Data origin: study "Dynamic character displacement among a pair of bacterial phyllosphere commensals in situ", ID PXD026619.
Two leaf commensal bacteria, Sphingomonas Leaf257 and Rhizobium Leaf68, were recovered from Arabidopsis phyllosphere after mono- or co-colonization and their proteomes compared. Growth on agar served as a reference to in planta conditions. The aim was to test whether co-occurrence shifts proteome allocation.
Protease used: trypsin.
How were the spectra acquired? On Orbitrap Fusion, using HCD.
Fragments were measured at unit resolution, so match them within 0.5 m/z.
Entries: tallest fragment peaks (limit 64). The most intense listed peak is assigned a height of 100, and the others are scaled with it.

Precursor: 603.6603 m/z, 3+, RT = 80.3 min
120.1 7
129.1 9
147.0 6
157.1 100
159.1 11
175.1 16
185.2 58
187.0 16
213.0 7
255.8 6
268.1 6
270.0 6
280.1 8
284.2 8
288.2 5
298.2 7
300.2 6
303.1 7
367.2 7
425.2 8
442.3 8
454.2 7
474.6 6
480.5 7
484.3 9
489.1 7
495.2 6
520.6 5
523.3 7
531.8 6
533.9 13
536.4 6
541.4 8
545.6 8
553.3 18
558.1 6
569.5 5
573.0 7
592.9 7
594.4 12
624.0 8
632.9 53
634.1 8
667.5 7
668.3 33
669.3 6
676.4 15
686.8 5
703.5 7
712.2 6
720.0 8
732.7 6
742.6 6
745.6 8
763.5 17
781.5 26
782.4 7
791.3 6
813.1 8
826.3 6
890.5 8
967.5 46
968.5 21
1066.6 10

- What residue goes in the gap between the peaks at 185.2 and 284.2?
  Gap 99.0: valine (V), residue mass 99.1.

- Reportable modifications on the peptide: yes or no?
  No, there is none to report.

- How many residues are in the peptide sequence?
  Residue count: 16.

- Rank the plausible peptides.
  {"AIVSSSPTVWIDQHLR": 0.99}

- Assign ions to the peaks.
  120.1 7 n/a
129.1 9 n/a
147.0 6 n/a
157.1 100 a2 or y1-H2O
159.1 11 imm(W)
175.1 16 y1
185.2 58 b2
187.0 16 n/a
213.0 7 n/a
255.8 6 n/a
268.1 6 n/a
270.0 6 n/a
280.1 8 n/a
284.2 8 b3
288.2 5 y2
298.2 7 n/a
300.2 6 n/a
303.1 7 n/a
367.2 7 n/a
425.2 8 y3
442.3 8 n/a
454.2 7 n/a
474.6 6 n/a
480.5 7 n/a
484.3 9 y7²⁺
489.1 7 n/a
495.2 6 n/a
520.6 5 n/a
523.3 7 n/a
531.8 6 n/a
533.9 13 y8²⁺
536.4 6 n/a
541.4 8 n/a
545.6 8 n/a
553.3 18 y4
558.1 6 n/a
569.5 5 n/a
573.0 7 n/a
592.9 7 n/a
594.4 12 n/a
624.0 8 y10-H2O²⁺
632.9 53 y10²⁺
634.1 8 n/a
667.5 7 n/a
668.3 33 y5
669.3 6 y5 isotope
676.4 15 y11²⁺
686.8 5 n/a
703.5 7 n/a
712.2 6 n/a
720.0 8 y12²⁺
732.7 6 n/a
742.6 6 n/a
745.6 8 n/a
763.5 17 y13²⁺
781.5 26 y6
782.4 7 y6 isotope
791.3 6 n/a
813.1 8 y14²⁺
826.3 6 n/a
890.5 8 n/a
967.5 46 y7
968.5 21 y7 isotope
1066.6 10 y8

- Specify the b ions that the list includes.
  b2 and b3.

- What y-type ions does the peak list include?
  y1, y2, y3, y4, y5, y6, y7, y8, y10, y11, y12, y13 and y14.